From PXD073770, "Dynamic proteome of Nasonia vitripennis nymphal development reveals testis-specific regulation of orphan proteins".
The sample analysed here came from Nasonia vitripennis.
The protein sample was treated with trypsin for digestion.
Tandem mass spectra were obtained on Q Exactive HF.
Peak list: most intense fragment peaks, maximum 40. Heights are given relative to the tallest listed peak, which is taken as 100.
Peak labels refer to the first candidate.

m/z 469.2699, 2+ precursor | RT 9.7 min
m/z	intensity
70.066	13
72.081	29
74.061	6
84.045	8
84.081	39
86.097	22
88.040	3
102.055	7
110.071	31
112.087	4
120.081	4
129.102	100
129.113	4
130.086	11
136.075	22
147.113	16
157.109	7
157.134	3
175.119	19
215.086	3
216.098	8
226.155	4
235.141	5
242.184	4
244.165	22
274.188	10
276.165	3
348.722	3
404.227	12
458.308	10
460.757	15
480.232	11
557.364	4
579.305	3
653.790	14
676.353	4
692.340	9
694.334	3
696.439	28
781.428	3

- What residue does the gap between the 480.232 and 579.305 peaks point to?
  Delta = 99.073; match: valine (V) (residue mass 99.068).

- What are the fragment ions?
  175.12: y1 +R
458.31: y4 +VIA
781.43: y7 +HAD
480.23: b4
579.31: b5 +V
157.11: y1-H2O
129.11: a1
460.76: precursor-NH3++
72.08: V immonium
86.10: L/I immonium
88.04: D immonium
110.07: H immonium
112.09: R-NH3 immonium

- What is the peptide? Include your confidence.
  1) RHADVIAR (confidence 95%)

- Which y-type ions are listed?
  y1, y4 and y7.

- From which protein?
  Spectrin alpha chain (A0A7M7IPM5), residues 2026 to 2033 (shared; other genes: 1).

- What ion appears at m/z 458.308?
  At m/z 458.308 the ion is y4, which denotes the last 4 residues (VIAR), charge 1+.

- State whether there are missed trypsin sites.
  1 altogether: after R1.